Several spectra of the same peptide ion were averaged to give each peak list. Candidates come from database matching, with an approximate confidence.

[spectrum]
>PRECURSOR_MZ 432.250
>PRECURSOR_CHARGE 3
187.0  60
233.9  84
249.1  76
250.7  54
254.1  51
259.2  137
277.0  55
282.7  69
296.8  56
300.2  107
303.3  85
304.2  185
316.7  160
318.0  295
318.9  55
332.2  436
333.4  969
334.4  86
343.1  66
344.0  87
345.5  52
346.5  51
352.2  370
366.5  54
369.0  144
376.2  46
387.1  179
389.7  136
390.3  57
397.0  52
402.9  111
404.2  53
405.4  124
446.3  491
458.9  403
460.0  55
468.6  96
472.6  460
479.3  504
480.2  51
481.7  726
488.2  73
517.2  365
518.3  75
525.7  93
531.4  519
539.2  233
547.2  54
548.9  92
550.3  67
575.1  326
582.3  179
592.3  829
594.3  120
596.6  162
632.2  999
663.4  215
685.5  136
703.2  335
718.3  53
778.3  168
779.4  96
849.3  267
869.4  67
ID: DHLIIADAIVSK
Confidence: secure
PTMs: none | Molecular formula: C58H99N15O18 | Theoretical neutral mass: 1293.7293 Da | Backbone bonds with an ion: 8 of 11
Matched peaks: y_2+ at 233.9; y_5++ at 259.2; b_5++ at 296.8; y_6++ at 316.7; b_6++ at 332.2; y_3+ at 333.4; y_7++ at 352.2; b_7++ at 389.7; y_4+ at 446.3; b_4+ at 479.3; b_4+ isotope at 480.2; b_9++ at 481.7; y_5+ at 517.2; y_5+ isotope at 518.3; b_10++ at 531.4; b_11++ at 575.1; b_5+ at 592.3; y_6+ at 632.2; b_6+ at 663.4; y_7+ at 703.2; b_7+ at 778.3; b_7+ isotope at 779.4; b_8+ at 849.3

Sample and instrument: Derived from Escherichia coli. Fragmentation method: CID. Low-resolution MS/MS; allow 0.5 m/z on fragment masses.